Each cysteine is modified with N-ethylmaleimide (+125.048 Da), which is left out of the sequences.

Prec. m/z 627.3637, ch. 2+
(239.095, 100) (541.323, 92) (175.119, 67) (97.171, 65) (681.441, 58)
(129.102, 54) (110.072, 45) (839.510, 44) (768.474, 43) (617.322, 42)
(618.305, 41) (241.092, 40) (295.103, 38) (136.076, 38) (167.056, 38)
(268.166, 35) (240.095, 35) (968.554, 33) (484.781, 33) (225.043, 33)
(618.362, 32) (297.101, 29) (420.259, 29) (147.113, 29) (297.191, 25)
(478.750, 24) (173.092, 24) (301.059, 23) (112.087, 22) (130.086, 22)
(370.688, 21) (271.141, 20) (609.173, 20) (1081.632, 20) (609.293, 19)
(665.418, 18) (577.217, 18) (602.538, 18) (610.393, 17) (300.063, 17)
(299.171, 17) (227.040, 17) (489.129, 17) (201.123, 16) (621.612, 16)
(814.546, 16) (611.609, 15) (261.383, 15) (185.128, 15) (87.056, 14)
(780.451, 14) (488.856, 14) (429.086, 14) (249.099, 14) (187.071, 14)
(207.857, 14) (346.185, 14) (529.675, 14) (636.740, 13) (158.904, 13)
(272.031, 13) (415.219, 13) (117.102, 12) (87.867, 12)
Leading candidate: ATLEASPAKPLR 99%
Formula: C55H96N16O17 | Monoisotopic mass: 1252.7139 Da | Mass error: -0.9 ppm | Backbone bonds with an ion: 6 of 11 | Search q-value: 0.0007 | From protein: Anillin (scra, Q9V4P1) | Position in protein: 75-86 | Organism: Drosophila melanogaster | Order not shown by the fragments: A1-T2, P7-L11
Peak assignments: 112.087 (imm(R-NH3)), 173.092 (b2+), 175.119 (y1+), 268.166 (b3-H2O+), 297.191 (int PAK), 415.219 (b4+), 420.259 (y8++), 484.781 (y9++), 541.323 (y10++), 618.362 (parent-H2O++), 681.441 (y6+), 768.474 (y7+), 839.510 (y8+), 968.554 (y9+), 1081.632 (y10+)

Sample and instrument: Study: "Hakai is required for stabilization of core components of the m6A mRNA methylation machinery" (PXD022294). The sample derives from Drosophila melanogaster. Recorded for this sample: strain: S2R+; material: cells; genotype: control knockdown (lacZ dsRNA). Proteins were subjected to digestion with trypsin. Acquired on Q Exactive Plus with HCD.